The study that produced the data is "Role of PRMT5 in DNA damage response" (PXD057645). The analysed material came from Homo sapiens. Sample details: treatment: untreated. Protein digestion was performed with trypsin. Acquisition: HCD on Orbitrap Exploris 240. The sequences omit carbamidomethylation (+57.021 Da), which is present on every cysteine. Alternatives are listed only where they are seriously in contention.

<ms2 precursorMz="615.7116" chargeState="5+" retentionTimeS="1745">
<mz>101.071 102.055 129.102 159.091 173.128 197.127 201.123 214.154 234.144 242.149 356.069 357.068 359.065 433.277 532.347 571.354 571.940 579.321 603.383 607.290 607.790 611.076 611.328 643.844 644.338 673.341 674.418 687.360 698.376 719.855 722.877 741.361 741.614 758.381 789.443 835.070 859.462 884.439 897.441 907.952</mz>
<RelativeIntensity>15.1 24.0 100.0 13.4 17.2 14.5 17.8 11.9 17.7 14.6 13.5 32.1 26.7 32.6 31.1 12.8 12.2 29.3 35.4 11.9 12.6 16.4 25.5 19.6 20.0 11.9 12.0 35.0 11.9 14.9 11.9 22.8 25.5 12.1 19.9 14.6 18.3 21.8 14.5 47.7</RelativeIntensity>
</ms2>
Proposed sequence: LSWGKGSSGGSGAKPSDAASEAARPATSTLNR
Assignment confidence: fairly confident
Modifications: none
Precursor error: +1.3 ppm
Bonds covered: 7 of 31
Residues whose order the peaks leave open: L1-S2, W3-K5, G6-K14, P15-A19, A22-R24, P25-R32
Interpreted peaks:
859.462	y8
579.321	y11(2+)
643.844	y12(2+)
687.360	y13(2+)
907.952	y18(2+)
835.070	y27(3+)
201.123	b2
611.328	b6-H2O
173.128	a2
102.055	immonium E
159.091	immonium W